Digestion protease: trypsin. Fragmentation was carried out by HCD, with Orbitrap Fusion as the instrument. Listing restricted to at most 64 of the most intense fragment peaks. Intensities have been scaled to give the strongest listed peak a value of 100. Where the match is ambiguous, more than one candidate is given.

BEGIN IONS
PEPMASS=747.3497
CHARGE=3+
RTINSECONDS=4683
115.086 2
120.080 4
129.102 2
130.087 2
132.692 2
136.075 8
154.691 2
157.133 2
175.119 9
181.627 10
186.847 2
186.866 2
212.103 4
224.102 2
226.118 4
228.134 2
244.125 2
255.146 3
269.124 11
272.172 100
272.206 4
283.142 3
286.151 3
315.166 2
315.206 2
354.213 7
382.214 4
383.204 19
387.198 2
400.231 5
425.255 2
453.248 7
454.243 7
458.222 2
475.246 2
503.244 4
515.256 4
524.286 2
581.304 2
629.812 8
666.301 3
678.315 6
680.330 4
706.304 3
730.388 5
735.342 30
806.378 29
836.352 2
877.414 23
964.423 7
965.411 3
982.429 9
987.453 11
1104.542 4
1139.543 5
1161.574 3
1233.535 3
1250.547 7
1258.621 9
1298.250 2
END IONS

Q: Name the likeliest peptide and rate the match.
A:
  TSSNLYGMGAPGGGLAAGYQDPR, almost certain

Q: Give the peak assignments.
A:
272.172,y2
735.342,y6
806.378,y7
877.414,y8
269.124,internal PGGG
982.429,b10
1258.621,y13
175.119,y1
629.812,y13^2+
136.075,Y immonium
453.248,internal PGGGLA
1250.547,b14
964.423,b10-H2O
678.315,y5
503.244,b5
1104.542,y11
212.103,internal PGG
226.118,internal GAP
515.256,y4
255.146,y2-NH3
965.411,b10-NH3
706.304,b7-NH3
283.142,internal GAPG
836.352,b8-H2O
315.166,internal SNL
228.134,internal NL
387.198,y3